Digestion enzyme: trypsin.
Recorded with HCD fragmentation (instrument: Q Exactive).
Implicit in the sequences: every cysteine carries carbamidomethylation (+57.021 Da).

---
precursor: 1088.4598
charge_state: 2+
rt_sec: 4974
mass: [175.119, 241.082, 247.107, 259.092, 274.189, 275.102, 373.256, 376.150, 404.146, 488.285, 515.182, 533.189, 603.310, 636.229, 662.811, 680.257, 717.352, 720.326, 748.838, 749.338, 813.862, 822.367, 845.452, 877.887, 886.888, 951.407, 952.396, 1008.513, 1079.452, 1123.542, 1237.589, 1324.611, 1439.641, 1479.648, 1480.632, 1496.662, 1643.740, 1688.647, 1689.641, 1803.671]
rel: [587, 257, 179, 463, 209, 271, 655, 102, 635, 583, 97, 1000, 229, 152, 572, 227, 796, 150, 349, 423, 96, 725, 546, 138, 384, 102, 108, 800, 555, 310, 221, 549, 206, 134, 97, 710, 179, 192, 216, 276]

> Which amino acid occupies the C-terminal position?
Residue: arginine (R).

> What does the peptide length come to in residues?
18 residues in total.

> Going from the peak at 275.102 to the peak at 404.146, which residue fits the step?
The gap is 129.044, which matches glutamate (E), residue mass 129.043.

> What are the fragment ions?
175.119  y1
274.189  y2
373.256  y3
488.285  y4
603.310  y5
717.352  y6
845.452  y7
1008.513  y8
1123.542  y9
1237.589  y10
1324.611  y11
662.811  y11(2+)
1439.641  y12
720.326  y12(2+)
1496.662  y13
748.838  y13(2+)
1643.740  y14
822.367  y14(2+)
886.888  y15(2+)
951.407  y16(2+)
275.102  b2
404.146  b3
533.189  b4
680.257  b5
1688.647  b14
1803.671  b15
1479.648  y13-NH3
813.862  y14-NH3(2+)
877.887  y15-H2O(2+)
515.182  b4-H2O
247.107  a2
376.150  a3
1079.452  precursor-H2O(2+)
241.082  internal EE-H2O
259.092  internal EE
749.338  y13(2+) 13C
1689.641  b14 13C

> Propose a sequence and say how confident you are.
[-17.0265]-QYEEFGDSNDYKNDDVVR (almost certain, 99%)

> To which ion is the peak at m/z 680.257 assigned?
Ion b5 is the peak at m/z 680.257: the first 5 residues (QYEEF), charge 1+.

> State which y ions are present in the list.
y1, y2, y3, y4, y5, y6, y7, y8, y9, y10, y11, y12, y13, y14, y15 and y16.